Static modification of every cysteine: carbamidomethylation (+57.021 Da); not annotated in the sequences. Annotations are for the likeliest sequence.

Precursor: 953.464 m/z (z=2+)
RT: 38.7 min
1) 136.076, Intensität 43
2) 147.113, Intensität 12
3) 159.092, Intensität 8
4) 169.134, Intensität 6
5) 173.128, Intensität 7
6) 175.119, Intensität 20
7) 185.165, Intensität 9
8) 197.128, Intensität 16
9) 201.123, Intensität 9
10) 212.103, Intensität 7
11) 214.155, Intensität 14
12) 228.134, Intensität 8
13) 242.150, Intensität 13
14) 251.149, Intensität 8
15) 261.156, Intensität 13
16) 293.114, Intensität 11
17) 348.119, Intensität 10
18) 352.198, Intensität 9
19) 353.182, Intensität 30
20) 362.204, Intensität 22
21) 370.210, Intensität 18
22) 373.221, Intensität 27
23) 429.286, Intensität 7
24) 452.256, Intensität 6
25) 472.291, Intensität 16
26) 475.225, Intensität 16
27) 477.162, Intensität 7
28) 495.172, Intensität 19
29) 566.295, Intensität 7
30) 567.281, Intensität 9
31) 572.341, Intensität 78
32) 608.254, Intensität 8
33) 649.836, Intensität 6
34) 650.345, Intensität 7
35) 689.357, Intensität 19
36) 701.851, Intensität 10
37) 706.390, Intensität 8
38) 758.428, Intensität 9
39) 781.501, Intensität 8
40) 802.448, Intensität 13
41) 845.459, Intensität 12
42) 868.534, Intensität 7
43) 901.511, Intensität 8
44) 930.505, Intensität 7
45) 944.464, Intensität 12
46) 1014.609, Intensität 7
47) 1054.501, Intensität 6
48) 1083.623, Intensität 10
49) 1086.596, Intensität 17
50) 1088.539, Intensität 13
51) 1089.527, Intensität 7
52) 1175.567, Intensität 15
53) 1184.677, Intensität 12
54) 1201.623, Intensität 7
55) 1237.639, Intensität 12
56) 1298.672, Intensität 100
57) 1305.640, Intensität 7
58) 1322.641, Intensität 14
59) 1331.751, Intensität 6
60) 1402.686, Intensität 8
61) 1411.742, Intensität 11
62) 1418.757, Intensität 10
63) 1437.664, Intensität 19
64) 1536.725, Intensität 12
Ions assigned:
* 147.113 = y1
* 261.156 = y3
* 362.204 = y4
* 572.341 = y6
* 758.428 = y7
* 845.459 = y8
* 1088.539 = y10
* 1175.567 = y11
* 1322.641 = y12
* 1437.664 = y13
* 1536.725 = y14
* 242.150 = b2
* 370.210 = b3
* 352.198 = b3-H2O
* 353.182 = b3-NH3
* 452.256 = b4-NH3
* 566.295 = b5-H2O
* 567.281 = b5-NH3
* 214.155 = a2
* 944.464 = p-H2O(2+)
* 159.092 = imm(W)
Putative IDs:
1) QLQVDFSNESWPITGGK (0.90)
Modified residues: none | Chemical formula: C85H128N22O28 | Monoisotopic mass: 1904.9268 Da | Explained intensity: 38% | Cleavages seen: 12 of 16 | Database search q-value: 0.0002

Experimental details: organism=Pocillopora acuta. enzyme=trypsin. The instrument in this experiment was Q Exactive HF; ions were fragmented by HCD.